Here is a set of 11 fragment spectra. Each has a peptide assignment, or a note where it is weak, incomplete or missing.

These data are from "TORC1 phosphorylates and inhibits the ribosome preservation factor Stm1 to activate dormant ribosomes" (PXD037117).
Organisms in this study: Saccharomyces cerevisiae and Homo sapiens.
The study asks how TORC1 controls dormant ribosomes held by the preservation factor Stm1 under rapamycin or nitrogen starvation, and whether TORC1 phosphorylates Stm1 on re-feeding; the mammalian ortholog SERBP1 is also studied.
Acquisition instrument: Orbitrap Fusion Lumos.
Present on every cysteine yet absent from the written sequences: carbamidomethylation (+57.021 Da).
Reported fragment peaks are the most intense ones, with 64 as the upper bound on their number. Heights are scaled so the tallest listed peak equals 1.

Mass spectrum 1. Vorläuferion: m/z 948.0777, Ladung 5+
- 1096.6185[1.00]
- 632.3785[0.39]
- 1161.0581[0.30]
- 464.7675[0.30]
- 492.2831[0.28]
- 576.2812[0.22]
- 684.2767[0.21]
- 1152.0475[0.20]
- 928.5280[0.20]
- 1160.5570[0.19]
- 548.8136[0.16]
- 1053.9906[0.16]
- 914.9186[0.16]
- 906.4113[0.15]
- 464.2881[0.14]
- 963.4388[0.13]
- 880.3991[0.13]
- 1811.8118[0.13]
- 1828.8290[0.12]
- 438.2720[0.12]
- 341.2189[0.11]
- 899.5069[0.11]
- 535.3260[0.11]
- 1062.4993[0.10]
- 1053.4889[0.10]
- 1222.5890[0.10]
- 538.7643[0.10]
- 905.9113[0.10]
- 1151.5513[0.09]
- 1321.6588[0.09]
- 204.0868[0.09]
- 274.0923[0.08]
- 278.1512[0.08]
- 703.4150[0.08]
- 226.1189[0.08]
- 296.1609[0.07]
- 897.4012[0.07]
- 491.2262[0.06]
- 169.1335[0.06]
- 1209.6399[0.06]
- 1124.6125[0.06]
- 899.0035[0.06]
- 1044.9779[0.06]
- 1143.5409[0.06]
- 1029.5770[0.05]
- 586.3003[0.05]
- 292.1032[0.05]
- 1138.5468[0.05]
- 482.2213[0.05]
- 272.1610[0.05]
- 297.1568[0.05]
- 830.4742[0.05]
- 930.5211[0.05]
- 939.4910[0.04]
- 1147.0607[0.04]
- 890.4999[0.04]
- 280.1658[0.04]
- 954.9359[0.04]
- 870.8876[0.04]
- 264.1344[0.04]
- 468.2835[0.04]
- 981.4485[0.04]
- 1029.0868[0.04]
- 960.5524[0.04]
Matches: not identified

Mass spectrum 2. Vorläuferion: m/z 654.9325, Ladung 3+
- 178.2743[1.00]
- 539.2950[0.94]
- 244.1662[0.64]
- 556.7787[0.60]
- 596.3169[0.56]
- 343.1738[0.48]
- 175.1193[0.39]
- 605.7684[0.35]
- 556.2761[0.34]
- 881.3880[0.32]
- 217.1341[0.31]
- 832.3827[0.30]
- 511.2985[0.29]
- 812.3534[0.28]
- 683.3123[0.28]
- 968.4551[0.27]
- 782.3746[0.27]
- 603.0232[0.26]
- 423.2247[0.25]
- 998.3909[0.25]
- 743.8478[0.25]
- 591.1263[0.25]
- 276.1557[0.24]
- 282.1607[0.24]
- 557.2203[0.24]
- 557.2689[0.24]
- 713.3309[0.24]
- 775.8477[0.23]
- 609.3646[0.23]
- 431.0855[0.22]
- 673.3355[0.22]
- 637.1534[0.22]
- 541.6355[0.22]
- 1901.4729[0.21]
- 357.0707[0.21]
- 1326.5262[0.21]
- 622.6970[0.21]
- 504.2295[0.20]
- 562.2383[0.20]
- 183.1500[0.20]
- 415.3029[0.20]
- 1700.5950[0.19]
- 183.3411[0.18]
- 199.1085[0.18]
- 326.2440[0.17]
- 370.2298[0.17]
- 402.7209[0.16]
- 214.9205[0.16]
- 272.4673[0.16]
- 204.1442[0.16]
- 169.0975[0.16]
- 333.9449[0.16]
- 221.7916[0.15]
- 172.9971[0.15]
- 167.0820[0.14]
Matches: {"REGPVGGESDS(+79.97)EEMFEK": "60%", "REGPVGGES(+79.97)DSEEMFEK": "35%"}
Fragment matches (top candidate): 276.1557 (y2); 343.1738 (b3); 423.2247 (y3); 511.2985 (a5); 539.2950 (b5); 596.3169 (b6); 683.3123 (y5); 782.3746 (b8); 812.3534 (y6); 1326.5262 (y12-H3PO4)

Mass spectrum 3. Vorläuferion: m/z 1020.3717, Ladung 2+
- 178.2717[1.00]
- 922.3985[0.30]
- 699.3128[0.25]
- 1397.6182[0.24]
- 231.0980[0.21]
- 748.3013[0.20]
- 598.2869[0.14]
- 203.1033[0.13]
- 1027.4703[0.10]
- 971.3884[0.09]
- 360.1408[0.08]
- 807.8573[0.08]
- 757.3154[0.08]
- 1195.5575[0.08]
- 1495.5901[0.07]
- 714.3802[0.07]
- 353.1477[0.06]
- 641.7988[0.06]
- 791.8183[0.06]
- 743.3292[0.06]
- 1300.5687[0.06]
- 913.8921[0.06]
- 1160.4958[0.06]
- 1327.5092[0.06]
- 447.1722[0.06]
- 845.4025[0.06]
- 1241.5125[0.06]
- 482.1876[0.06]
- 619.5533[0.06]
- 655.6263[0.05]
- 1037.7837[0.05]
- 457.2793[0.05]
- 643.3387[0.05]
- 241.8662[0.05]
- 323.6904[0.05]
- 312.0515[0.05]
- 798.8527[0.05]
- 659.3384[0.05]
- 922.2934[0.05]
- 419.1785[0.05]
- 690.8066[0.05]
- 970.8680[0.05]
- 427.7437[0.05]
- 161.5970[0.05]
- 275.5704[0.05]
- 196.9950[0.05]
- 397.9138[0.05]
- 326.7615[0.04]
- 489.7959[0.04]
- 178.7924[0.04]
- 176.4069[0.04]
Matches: no reliable match

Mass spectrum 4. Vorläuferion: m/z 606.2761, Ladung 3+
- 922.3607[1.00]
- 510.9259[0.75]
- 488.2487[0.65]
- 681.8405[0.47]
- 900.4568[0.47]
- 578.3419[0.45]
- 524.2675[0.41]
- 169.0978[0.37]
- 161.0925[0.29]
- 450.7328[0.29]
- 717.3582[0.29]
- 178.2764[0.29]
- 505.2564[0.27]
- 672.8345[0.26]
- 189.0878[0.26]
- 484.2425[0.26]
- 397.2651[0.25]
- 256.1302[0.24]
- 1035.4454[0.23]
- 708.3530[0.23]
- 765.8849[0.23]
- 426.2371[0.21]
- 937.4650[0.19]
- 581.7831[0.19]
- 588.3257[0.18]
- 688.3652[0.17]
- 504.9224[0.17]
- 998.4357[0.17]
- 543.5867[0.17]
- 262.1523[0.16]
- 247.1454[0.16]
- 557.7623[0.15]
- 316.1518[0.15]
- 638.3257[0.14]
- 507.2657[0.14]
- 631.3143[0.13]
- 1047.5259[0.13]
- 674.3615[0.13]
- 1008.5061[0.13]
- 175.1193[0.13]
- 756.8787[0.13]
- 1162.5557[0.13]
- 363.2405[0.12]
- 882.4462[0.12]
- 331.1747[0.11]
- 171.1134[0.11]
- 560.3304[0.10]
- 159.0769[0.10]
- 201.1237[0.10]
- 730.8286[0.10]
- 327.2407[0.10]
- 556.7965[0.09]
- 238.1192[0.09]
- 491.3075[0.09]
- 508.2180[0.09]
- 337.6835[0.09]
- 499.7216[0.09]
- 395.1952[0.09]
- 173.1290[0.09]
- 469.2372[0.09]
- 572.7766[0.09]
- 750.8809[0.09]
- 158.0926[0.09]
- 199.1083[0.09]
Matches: {"TSPASLDFPESQKS(+79.97)SR": "65%", "TSPASLDFPES(+79.97)QKSSR": "25%", "TSPASLDFPESQKSS(+79.97)R": "5%"}
Fragment matches (top candidate): 158.0926 (y1-NH3); 161.0925 (a2); 175.1193 (y1); 189.0878 (b2); 238.1192 (SPA-H2O internal); 256.1302 (SPA internal); 262.1523 (y2); 316.1518 (SLD internal); 331.1747 (y3-H3PO4); 337.6835 (y6-H3PO4++); 450.7328 (y8-H3PO4++); 484.2425 (PASLD internal); 499.7216 (y8++); 524.2675 (y9-H3PO4++); 543.5867 (y14+++); 581.7831 (y10-H3PO4++); 631.3143 (PASLDF internal); 638.3257 (y11-H3PO4++); 674.3615 (y6-H3PO4); 681.8405 (y12-H3PO4++); 717.3582 (y13-H3PO4++); 730.8286 (y12++); 765.8849 (y14-H3PO4++); 900.4568 (y8-H3PO4); 998.4357 (y8); 1047.5259 (y9-H3PO4); 1162.5557 (y10-H3PO4)

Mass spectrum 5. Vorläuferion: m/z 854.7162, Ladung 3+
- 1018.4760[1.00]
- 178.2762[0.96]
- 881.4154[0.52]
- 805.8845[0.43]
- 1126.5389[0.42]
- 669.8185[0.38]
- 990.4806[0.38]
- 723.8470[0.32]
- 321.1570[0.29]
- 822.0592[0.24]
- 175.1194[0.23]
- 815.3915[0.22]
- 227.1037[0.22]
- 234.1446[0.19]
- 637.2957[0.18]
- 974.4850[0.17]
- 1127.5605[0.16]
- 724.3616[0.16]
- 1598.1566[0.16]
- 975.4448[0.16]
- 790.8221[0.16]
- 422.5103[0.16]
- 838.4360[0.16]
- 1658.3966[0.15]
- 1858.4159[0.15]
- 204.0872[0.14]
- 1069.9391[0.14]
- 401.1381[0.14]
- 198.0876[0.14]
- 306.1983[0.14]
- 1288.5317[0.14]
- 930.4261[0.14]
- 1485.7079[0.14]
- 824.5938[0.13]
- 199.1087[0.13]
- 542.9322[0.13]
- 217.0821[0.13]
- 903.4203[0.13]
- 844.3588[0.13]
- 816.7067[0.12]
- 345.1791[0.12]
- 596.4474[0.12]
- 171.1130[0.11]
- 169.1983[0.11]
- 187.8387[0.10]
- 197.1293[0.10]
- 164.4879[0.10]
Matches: not identified

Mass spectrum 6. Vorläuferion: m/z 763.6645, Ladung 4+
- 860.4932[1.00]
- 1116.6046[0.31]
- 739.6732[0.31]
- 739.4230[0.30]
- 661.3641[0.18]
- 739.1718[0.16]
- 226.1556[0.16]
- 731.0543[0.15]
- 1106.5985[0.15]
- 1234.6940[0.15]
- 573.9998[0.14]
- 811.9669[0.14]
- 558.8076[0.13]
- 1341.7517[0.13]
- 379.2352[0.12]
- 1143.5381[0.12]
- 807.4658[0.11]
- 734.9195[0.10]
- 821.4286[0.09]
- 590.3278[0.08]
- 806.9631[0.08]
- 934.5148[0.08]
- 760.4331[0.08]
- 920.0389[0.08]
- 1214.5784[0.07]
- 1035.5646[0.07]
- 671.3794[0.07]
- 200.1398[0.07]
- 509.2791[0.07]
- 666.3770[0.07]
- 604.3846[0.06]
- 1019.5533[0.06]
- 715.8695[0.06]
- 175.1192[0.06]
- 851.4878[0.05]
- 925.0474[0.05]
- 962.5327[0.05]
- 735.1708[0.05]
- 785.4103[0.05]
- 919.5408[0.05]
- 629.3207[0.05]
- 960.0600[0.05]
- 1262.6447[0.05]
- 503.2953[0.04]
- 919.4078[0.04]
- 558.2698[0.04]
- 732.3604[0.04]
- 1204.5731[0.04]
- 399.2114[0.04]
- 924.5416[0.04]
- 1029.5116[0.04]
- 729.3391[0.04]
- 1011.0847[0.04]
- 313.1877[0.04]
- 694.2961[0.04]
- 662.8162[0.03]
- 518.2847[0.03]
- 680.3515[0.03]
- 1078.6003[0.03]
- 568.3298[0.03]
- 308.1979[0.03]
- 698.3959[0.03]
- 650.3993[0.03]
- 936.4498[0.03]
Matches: {"T(+79.97)PSRTAPGALTAKPPLAPKPGTTVASGVTAR": "70%", "TPS(+79.97)RTAPGALTAKPPLAPKPGTTVASGVTAR": "20%", "TPSRT(+79.97)APGALTAKPPLAPKPGTTVASGVTAR": "10%"}
Fragment matches (top candidate): 175.1192 (y1); 200.1398 (AK internal); 226.1556 (KP internal); 308.1979 (PPL internal); 379.2352 (PPLA internal); 503.2953 (y5); 518.2847 (b11-H3PO4++); 558.2698 (b11-H2O++); 558.8076 (y12++); 573.9998 (y18+++); 590.3278 (y6); 604.3846 (PPLAPK internal); 661.3641 (y7); 666.3770 (b14-H3PO4++); 671.3794 (y14++); 694.2961 (b6); 731.0543 (b22+++); 739.1718 (p-H3PO4++++); 739.4230 (p-H3PO4++++ isotope); 739.6732 (p-H3PO4++++ 2nd isotope); 760.4331 (y8); 806.9631 (b17-H3PO4++); 807.4658 (b17-H3PO4++ isotope); 811.9669 (y17++); 851.4878 (y18-H2O++); 860.4932 (y18++); 919.4078 (b9); 919.5408 (b19-H3PO4++); 920.0389 (b19-H3PO4++ isotope); 924.5416 (y19++); 925.0474 (y19++ isotope); 934.5148 (b10-H3PO4); 960.0600 (y20++); 962.5327 (y10); 1019.5533 (y11); 1035.5646 (b11-H3PO4); 1106.5985 (b12-H3PO4); 1116.6046 (y12); 1204.5731 (b12); 1234.6940 (b13-H3PO4); 1341.7517 (y14)

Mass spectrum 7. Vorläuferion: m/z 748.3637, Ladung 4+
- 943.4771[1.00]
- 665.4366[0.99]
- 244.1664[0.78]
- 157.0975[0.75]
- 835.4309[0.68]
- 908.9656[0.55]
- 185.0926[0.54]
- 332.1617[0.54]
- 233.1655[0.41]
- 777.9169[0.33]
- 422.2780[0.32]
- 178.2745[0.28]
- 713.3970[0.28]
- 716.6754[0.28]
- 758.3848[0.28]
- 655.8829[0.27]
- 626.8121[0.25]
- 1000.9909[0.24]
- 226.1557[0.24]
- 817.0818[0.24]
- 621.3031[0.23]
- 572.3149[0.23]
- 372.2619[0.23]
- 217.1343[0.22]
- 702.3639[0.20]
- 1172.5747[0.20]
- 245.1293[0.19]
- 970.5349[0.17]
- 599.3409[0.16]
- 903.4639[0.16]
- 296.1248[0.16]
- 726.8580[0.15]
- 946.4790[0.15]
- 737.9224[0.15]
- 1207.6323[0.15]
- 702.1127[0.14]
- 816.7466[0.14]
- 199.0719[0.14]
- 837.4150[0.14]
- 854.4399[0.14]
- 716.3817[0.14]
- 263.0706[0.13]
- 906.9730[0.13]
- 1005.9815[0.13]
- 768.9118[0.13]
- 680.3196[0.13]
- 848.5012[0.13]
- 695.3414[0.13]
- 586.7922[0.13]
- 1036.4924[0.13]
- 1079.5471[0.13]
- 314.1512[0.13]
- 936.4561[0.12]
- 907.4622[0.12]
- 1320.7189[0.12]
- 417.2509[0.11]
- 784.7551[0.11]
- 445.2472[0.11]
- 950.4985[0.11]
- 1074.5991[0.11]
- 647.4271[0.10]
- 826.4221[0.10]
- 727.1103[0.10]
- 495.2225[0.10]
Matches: not identified

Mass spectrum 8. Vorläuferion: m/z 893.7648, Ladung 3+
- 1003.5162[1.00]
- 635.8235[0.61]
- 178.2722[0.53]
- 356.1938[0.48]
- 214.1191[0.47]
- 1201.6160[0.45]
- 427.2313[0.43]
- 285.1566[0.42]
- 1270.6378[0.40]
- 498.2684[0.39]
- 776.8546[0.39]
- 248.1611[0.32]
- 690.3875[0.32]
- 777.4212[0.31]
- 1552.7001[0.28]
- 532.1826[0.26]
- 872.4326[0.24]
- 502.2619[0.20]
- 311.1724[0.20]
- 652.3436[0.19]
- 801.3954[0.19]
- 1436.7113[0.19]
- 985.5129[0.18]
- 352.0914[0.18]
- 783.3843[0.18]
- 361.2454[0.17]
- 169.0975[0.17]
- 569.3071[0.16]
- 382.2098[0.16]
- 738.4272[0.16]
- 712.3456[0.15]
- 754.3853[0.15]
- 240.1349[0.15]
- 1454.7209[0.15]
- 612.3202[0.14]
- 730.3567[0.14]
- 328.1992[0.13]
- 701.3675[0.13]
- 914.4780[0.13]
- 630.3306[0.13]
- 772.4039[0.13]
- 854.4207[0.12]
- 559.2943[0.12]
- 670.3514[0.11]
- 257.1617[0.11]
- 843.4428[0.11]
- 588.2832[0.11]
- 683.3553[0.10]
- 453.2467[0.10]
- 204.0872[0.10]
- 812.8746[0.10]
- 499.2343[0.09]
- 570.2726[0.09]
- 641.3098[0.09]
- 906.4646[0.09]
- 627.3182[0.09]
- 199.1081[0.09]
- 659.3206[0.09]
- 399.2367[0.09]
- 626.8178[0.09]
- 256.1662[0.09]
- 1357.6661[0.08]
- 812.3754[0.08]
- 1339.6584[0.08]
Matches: {"AAAAAAAATMALAAPSS(+79.97)PTPESPTMLTK": "95%"}
PTMs: phosphorylation on S17
Fragment matches: 169.0975 (AP internal); 199.1081 (PT internal); 214.1191 (b3); 240.1349 (AAP internal); 248.1611 (y2); 256.1662 (ALA internal); 257.1617 (a4); 285.1566 (b4); 328.1992 (a5); 352.0914 (PSS(+79.97) internal); 356.1938 (b5); 361.2454 (y3); 399.2367 (a6); 427.2313 (b6); 498.2684 (b7); 502.2619 (y9++); 569.3071 (b8); 635.8235 (y12-H3PO4++); 652.3436 (b9-H2O); 670.3514 (b9); 690.3875 (y6); 776.8546 (y14++); 777.4212 (y7); 783.3843 (b10-H2O); 801.3954 (b10); 812.3754 (y15++); 812.8746 (y15++ isotope); 854.4207 (b11-H2O); 872.4326 (b11); 906.4646 (y8); 985.5129 (b12); 1003.5162 (y9); 1201.6160 (y11); 1270.6378 (y12-H3PO4); 1357.6661 (y13-H3PO4); 1454.7209 (y14-H3PO4); 1552.7001 (y14)

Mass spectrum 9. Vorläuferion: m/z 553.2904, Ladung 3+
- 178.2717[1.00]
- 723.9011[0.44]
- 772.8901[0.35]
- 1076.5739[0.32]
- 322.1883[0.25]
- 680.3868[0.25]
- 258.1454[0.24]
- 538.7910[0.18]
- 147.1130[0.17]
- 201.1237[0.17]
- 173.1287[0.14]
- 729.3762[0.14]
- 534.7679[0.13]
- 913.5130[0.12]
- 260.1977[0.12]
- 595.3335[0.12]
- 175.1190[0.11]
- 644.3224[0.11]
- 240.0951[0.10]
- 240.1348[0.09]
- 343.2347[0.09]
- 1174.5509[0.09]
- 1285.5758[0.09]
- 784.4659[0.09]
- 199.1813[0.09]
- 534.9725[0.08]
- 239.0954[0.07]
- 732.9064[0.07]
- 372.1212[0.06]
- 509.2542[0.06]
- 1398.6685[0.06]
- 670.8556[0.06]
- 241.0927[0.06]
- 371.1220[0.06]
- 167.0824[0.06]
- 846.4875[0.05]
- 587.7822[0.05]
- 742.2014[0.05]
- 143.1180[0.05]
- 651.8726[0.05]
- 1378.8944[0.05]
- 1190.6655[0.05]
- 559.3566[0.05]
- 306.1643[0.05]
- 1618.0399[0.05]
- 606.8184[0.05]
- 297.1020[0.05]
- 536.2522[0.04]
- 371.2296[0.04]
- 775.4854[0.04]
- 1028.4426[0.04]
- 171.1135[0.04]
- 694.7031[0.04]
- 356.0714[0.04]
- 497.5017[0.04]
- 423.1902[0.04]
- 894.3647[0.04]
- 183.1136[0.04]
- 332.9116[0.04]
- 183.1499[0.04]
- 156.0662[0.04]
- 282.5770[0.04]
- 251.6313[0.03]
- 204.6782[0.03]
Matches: {"ISGLIYEET(+79.97)RGVLK": "99%"}
PTMs: phosphorylation on T9
Fragment matches: 143.1180 (GL-CO internal); 147.1130 (y1); 171.1135 (GL internal); 173.1287 (a2); 183.1136 (b2-H2O); 201.1237 (b2); 240.1348 (b3-H2O); 258.1454 (b3); 260.1977 (y2); 343.2347 (a4); 371.2296 (b4); 538.7910 (y9-H3PO4++); 587.7822 (y9++); 595.3335 (y10-H3PO4++); 644.3224 (y10++); 651.8726 (y11-H3PO4++); 680.3868 (y12-H3PO4++); 723.9011 (y13-H3PO4++); 729.3762 (y12++); 772.8901 (y13++); 784.4659 (y7-H3PO4); 913.5130 (y8-H3PO4); 1076.5739 (y9-H3PO4); 1174.5509 (y9); 1398.6685 (b12)

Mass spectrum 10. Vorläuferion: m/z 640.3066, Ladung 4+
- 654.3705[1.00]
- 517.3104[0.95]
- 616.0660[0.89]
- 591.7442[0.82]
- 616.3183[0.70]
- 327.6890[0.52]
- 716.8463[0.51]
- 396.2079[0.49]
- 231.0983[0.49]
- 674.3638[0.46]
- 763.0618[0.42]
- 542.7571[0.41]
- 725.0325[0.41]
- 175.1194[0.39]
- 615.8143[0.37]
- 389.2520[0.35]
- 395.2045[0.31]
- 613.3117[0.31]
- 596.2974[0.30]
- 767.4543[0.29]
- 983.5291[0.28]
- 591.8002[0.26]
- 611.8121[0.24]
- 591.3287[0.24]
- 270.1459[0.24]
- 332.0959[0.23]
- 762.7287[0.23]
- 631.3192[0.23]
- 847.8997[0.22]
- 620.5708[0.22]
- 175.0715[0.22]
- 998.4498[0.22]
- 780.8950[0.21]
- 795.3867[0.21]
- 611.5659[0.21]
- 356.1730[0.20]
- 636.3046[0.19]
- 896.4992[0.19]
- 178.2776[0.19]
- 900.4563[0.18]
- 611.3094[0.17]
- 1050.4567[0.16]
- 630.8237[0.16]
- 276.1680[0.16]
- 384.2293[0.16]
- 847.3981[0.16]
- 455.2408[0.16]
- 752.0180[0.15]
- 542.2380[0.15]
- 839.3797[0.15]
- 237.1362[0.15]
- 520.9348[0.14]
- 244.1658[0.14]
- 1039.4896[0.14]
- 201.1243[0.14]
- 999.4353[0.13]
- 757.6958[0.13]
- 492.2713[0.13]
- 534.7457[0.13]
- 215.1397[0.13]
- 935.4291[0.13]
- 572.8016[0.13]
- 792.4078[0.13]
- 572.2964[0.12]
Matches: {"SSIFRT(+79.97)PEKGDYNSEIHQITR": "90%"}
PTMs: phosphorylation on T6
Fragment matches: 175.0715 (b2); 175.1194 (y1); 201.1243 (SI internal); 215.1397 (IT internal); 270.1459 (b3-H2O); 276.1680 (y2); 327.6890 (y5++); 384.2293 (y6++); 389.2520 (y3); 492.2713 (y8++); 517.3104 (y4); 520.9348 (y13+++); 591.3287 (b5); 596.2974 (y15+++); 615.8143 (p-H3PO4++++); 616.0660 (p-H3PO4++++ isotope); 616.3183 (p-H3PO4++++ 2nd isotope); 630.8237 (y10++); 631.3192 (y10++ isotope); 654.3705 (y5); 674.3638 (b6-H3PO4); 716.8463 (y12++); 757.6958 (y18+++); 767.4543 (y6); 780.8950 (y13++); 847.3981 (b15-H3PO4++); 847.8997 (b15-H3PO4++ isotope); 896.4992 (y7); 900.4563 (b8-H3PO4); 983.5291 (y8)

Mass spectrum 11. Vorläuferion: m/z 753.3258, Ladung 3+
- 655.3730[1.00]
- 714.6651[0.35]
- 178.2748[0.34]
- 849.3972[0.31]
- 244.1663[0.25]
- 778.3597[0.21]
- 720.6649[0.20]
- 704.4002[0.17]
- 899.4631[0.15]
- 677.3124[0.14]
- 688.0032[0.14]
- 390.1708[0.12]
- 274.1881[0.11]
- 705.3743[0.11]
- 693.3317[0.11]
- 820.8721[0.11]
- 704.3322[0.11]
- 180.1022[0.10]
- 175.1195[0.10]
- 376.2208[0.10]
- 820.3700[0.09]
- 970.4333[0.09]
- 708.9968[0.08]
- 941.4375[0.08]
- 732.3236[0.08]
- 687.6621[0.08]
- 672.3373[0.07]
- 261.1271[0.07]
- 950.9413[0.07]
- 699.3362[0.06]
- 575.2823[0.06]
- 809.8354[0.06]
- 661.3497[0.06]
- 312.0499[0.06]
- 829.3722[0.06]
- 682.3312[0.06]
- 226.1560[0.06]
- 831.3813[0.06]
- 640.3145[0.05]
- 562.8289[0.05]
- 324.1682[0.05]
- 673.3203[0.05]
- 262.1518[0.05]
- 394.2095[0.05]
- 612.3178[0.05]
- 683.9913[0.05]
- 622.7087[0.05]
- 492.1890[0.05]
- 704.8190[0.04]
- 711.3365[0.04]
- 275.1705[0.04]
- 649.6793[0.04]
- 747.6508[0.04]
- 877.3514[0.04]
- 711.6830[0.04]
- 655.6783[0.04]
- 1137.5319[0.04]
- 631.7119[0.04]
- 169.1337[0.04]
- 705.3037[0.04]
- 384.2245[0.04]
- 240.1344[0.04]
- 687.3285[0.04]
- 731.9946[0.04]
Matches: {"LM(+15.99)ELHGEGSSS(+79.97)GKATGDETGAK": "45%", "LM(+15.99)ELHGEGSS(+79.97)SGKATGDETGAK": "40%", "LM(+15.99)ELHGEGS(+79.97)SSGKATGDETGAK": "10%"}
Fragment matches (top candidate): 180.1022 (y4-NH3++); 261.1271 (b2); 275.1705 (y3); 376.2208 (y4); 390.1708 (b3); 612.3178 (a5); 640.3145 (b5); 677.3124 (y7); 720.6649 (p-H3PO4+++); 731.9946 (p-CH4SO+++); 732.3236 (p-CH4SO+++ isotope); 747.6508 (p-NH3+++); 778.3597 (y8); 809.8354 (y17++); 829.3722 (y18-H3PO4++); 831.3813 (y9-H2O); 849.3972 (y9); 970.4333 (b9)